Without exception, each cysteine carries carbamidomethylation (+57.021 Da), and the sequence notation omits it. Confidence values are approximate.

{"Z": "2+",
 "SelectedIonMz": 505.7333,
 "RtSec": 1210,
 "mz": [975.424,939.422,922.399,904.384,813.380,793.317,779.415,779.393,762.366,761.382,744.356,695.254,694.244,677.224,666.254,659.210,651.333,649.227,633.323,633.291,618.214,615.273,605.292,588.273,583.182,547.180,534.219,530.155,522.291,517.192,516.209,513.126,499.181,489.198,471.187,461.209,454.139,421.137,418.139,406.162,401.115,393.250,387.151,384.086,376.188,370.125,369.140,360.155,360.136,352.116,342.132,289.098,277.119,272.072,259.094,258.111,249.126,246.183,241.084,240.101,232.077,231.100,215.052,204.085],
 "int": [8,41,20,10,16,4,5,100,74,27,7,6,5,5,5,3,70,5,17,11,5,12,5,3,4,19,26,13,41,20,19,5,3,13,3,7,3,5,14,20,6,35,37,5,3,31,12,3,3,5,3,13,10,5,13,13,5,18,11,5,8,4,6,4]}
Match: ACQEEFVK (secure)
Calculated mass: 1009.4539 Da; Mass error: -1.8 ppm; Backbone bonds with an ion: 6 of 7; Neutral mass: 1009.452 Da; Residues whose order the peaks leave open: V7-K8
Fragment annotation: [(232.077, "b2"), (246.183, "y2"), (249.126, "internal-EF-CO"), (258.111, "internal-QE"), (259.094, "internal-EE"), (277.119, "internal-EF"), (289.098, "internal-CQ"), (360.136, "b3"), (369.140, "internal-QEE-H2O"), (376.188, "internal-EFV"), (387.151, "internal-QEE"), (393.250, "y3"), (406.162, "internal-EEF"), (418.139, "internal-CQE"), (461.209, "y7-H2O 2+"), (522.291, "y4"), (534.219, "internal-QEEF"), (547.180, "internal-CQEE"), (618.214, "b5"), (633.323, "y5-H2O"), (651.333, "y5"), (761.382, "y6-H2O"), (762.366, "y6-NH3"), (779.393, "y6"), (922.399, "y7-NH3"), (939.422, "y7")]

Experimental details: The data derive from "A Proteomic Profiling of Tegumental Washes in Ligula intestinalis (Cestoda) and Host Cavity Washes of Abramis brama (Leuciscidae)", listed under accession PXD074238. Digestion enzyme: trypsin. Mass spectrometer used: timsTOF Pro.